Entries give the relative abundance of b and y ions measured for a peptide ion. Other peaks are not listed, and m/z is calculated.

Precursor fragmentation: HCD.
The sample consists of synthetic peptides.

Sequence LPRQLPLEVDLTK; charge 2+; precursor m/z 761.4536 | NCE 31
* 147.113 <0.340> [y1]
* 211.144 <0.060> [b2]
* 248.160 <0.590> [y2]
* 353.224 <0.050> [b6++]
* 361.245 <0.320> [y3]
* 367.245 <0.060> [b3]
* 409.766 <0.040> [b7++]
* 474.287 <0.260> [b8++]
* 476.271 <0.210> [y4]
* 495.304 <0.060> [b4]
* 523.821 <0.060> [b9++]
* 575.340 <0.150> [y5]
* 581.335 <0.610> [b10++]
* 608.388 <0.330> [b5]
* 637.877 <0.080> [b11++]
* 656.385 <0.070> [y11++]
* 688.401 <0.100> [b12++]
* 704.383 <0.050> [y6]
* 704.912 <0.090> [y12++]
* 817.467 <0.010> [y7]
* 818.525 <0.170> [b7]
* 914.519 <0.150> [y8]
* 947.567 <0.470> [b8]
* 1027.603 <0.040> [y9]
* 1046.636 <0.160> [b9]
* 1155.662 <0.040> [y10]
* 1161.663 <1.000> [b10]
* 1274.747 <0.270> [b11]
* 1311.763 <0.010> [y11]
* 1375.794 <0.120> [b12]

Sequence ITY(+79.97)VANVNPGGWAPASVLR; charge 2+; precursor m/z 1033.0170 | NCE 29
* 175.119 <0.040> [y1]
* 215.139 <0.020> [b2]
* 288.203 <0.040> [y2]
* 387.271 <0.020> [y3]
* 458.169 <0.190> [b3]
* 474.303 <0.040> [y4]
* 545.341 <0.010> [y5]
* 557.237 <0.220> [b4]
* 628.274 <0.140> [b5]
* 642.393 <0.360> [y6]
* 713.430 <0.190> [y7]
* 742.317 <0.160> [b6]
* 841.386 <0.240> [b7]
* 899.510 <0.050> [y8]
* 955.428 <0.100> [b8]
* 956.531 <0.060> [y9]
* 1013.553 <0.070> [y10]
* 1110.605 <1.000> [y11]
* 1224.648 <0.740> [y12]
* 1323.717 <0.120> [y13]
* 1423.641 <0.020> [b13]
* 1437.760 <0.140> [y14]
* 1508.797 <0.140> [y15]
* 1607.865 <0.030> [y16]

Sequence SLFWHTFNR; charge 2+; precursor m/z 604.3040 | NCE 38
* 175.119 <0.390> [y1]
* 201.123 <0.390> [b2]
* 289.162 <0.070> [y2]
* 337.672 <0.290> [y5++]
* 348.192 <0.110> [b3]
* 430.712 <0.090> [y6++]
* 436.230 <0.180> [y3]
* 504.246 <0.030> [y7++]
* 517.248 <0.030> [b8++]
* 537.278 <0.670> [y4]
* 674.337 <1.000> [y5]
* 860.416 <0.470> [y6]
* 1007.485 <0.260> [y7]

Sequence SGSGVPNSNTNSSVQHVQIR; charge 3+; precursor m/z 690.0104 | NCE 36
* 145.061 <0.423> [b2]
* 175.119 <0.465> [y1]
* 232.093 <0.197> [b3]
* 288.203 <0.253> [y2]
* 289.114 <0.817> [b4]
* 326.698 <0.070> [y5++]
* 388.183 <0.423> [b5]
* 390.727 <0.014> [y6++]
* 416.262 <0.817> [y3]
* 440.262 <0.028> [y7++]
* 483.778 <0.056> [y8++]
* 485.235 <0.014> [b6]
* 515.330 <0.634> [y4]
* 527.294 <0.085> [y9++]
* 584.315 <0.070> [y10++]
* 634.839 <0.113> [y11++]
* 652.389 <1.000> [y5]
* 691.860 <0.099> [y12++]
* 735.376 <0.253> [y13++]
* 780.448 <0.887> [y6]
* 792.398 <0.253> [y14++]
* 840.924 <0.704> [y15++]
* 879.516 <0.338> [y7]
* 901.401 <0.028> [b10]
* 966.548 <0.507> [y8]
* 1053.580 <0.563> [y9]
* 1167.623 <0.451> [y10]
* 1268.671 <0.282> [y11]
* 1382.714 <0.141> [y12]
* 1469.745 <0.183> [y13]

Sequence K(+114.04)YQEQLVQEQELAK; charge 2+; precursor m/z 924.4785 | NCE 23
* 147.113 <0.140> [y1]
* 218.150 <0.370> [y2]
* 331.234 <0.220> [y3]
* 406.208 <0.580> [b2]
* 460.277 <0.160> [y4]
* 534.267 <0.600> [b3]
* 588.335 <0.300> [y5]
* 663.310 <0.310> [b4]
* 717.378 <0.460> [y6]
* 721.878 <0.090> [y12++]
* 759.365 <0.170> [b11++]
* 791.368 <0.370> [b5]
* 815.907 <0.100> [b12++]
* 845.436 <1.000> [y7]
* 851.426 <0.270> [b13++]
* 904.452 <0.530> [b6]
* 944.505 <0.910> [y8]
* 1003.521 <0.950> [b7]
* 1057.589 <0.590> [y9]
* 1131.579 <0.210> [b8]
* 1185.647 <0.420> [y10]
* 1260.622 <0.230> [b9]
* 1314.690 <0.620> [y11]
* 1388.680 <0.140> [b10]
* 1442.749 <0.710> [y12]
* 1517.723 <0.110> [b11]
* 1605.812 <0.100> [y13]
* 1630.807 <0.170> [b12]